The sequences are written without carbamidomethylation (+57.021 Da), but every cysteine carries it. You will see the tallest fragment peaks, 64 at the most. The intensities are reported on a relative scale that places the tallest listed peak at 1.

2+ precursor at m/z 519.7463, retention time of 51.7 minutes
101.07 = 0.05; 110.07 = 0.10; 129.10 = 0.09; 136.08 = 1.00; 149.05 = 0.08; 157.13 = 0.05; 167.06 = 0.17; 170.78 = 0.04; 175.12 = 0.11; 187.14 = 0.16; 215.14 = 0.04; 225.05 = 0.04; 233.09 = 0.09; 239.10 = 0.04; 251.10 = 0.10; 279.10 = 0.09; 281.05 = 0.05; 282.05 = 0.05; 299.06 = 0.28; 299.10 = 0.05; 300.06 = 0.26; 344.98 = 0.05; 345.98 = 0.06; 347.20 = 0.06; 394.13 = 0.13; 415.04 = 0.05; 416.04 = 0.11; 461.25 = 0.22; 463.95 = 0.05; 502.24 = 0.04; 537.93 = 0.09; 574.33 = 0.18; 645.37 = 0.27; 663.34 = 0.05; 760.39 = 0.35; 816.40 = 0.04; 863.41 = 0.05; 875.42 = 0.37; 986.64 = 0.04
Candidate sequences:
  YDDALNATR 0.99
Modifications: none
Molecular formula: C43H67N13O17
Theoretical neutral mass: 1037.4778 Da
Precursor error: +0.2 ppm
Explained intensity: 56%
Bonds covered: 7 of 8
Observed mass: 1037.478 Da
Order taken from the database: A7-T8
Fragment matches:
136.08	Imm-Y
875.42	y8
760.39	y7
645.37	y6
461.25	y4
574.33	y5
394.13	b3
175.12	y1
251.10	a2
279.10	b2
347.20	y3

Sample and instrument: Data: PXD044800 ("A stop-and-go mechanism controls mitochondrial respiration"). Organism: Saccharomyces cerevisiae. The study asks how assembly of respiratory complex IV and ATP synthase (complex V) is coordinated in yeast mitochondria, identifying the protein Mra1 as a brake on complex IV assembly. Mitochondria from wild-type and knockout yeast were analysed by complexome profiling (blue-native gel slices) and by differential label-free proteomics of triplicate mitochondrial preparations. Recorded for this sample: material: mitochondria. Peptides were produced with trypsin as the protease. MS used: Orbitrap Exploris 480.